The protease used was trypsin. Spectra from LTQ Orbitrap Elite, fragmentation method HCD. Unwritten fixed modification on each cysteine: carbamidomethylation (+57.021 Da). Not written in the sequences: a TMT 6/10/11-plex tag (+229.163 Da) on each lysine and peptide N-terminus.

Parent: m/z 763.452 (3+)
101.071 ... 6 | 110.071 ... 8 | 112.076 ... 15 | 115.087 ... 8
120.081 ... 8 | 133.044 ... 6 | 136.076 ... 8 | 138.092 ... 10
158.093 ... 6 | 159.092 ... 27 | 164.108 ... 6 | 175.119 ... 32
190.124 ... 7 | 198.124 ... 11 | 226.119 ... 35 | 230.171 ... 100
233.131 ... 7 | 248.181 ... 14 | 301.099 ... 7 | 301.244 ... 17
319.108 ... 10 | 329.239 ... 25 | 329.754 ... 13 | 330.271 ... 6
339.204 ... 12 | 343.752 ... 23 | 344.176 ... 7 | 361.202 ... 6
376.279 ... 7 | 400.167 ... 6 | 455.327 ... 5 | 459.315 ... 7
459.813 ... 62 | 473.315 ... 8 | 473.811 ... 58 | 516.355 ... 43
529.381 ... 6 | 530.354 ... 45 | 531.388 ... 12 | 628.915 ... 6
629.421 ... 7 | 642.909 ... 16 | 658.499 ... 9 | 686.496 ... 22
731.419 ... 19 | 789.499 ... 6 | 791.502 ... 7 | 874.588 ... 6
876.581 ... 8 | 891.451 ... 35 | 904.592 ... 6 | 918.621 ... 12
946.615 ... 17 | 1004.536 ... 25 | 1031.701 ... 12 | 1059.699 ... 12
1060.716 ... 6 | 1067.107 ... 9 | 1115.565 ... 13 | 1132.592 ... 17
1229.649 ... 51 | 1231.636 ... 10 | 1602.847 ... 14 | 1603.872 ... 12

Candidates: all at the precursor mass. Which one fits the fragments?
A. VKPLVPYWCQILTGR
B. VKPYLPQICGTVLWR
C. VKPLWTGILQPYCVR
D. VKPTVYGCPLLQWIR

Selected: B, VKPYLPQICGTVLWR.

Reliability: almost certain, 99%
Labelled peaks: intact tag = 230.171; b4++ = 473.811; y10 = 1229.649; b5++ = 530.354; y7 = 891.451; internal-PQ = 226.119; y1 = 175.119; W immonium = 159.092; y8 = 1004.536; b1 = 329.239; b2++ = 343.752; b2 = 686.496; y6 = 731.419; a1 = 301.244; b4 = 946.615; y9 = 1132.592; b7++ = 642.909; y13 = 1602.847; y9-NH3 = 1115.565; a4 = 918.621; b5 = 1059.699; internal-LPQ = 339.204; a5 = 1031.701; internal-PQ-CO = 198.124; internal-CGT = 319.108; a2 = 658.499; Y immonium = 136.076; y2-NH3 = 344.176; internal-CGT-H2O = 301.099; y2 = 361.202; Q immonium = 101.071; y1-NH3 = 158.093; C(cam) immonium = 133.044